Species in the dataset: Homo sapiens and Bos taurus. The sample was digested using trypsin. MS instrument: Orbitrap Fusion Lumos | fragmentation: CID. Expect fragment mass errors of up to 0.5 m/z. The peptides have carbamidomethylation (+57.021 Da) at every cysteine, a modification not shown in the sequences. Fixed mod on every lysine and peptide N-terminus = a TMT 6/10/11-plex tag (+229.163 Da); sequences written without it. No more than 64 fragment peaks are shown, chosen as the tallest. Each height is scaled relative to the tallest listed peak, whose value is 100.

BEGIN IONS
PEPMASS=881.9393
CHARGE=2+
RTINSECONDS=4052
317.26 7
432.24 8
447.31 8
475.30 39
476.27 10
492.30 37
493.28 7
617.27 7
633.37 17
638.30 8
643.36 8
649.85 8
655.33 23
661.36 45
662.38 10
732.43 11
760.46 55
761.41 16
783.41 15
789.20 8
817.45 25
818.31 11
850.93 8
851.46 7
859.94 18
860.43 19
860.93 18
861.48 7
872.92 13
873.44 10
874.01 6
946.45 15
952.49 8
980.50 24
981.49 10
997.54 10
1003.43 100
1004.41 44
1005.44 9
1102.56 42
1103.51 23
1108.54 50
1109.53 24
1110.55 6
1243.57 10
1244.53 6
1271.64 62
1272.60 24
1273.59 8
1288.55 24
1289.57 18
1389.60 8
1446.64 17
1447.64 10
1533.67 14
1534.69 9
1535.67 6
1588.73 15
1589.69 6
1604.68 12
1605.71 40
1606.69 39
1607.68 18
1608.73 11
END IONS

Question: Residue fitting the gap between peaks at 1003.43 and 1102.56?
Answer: Observed 99.13, residue mass 99.07, matched to valine (V).

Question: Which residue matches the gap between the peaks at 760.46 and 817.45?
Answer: The residue mass of glycine (G) is 57.02, which matches the gap of 56.99.

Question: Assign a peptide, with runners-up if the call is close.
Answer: SGTWVGYQYPGYR
Match confidence: 99%
Next best: nothing close

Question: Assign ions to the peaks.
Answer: 492.30: y_4; 655.33: y_5 +Y; 783.41: y_6 +Q; 946.45: y_7 +Y; 1003.43: y_8 +G; 1102.56: y_9 +V; 1288.55: y_10 +W; 1389.60: y_11 +T; 1446.64: y_12 +G; 317.26: b_1 +S; 475.30: b_3 +GT; 661.36: b_4 +W; 760.46: b_5 +V; 817.45: b_6 +G; 980.50: b_7 +Y; 1108.54: b_8 +Q; 1271.64: b_9 +Y; 1588.73: b_12 +PGY; 638.30: y_5-NH3; 643.36: b_4-H2O; 447.31: a_3; 633.37: a_4; 732.43: a_5; 952.49: a_7; 872.92: precursor-H2O^2+; 476.27: b_3 M+1; 493.28: y_4 M+1; 662.38: b_4 M+1; 761.41: b_5 M+1; 818.31: b_6 M+1; 981.49: b_7 M+1; 1004.41: y_8 M+1; 1103.51: y_9 M+1; 1109.53: b_8 M+1; 1272.60: b_9 M+1; 1289.57: y_10 M+1; 1447.64: y_12 M+1; 1589.69: b_12 M+1

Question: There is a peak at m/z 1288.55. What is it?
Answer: The identity of the m/z 1288.55 peak is y_10: the last 10 residues (WVGYQYPGYR), charge 1+.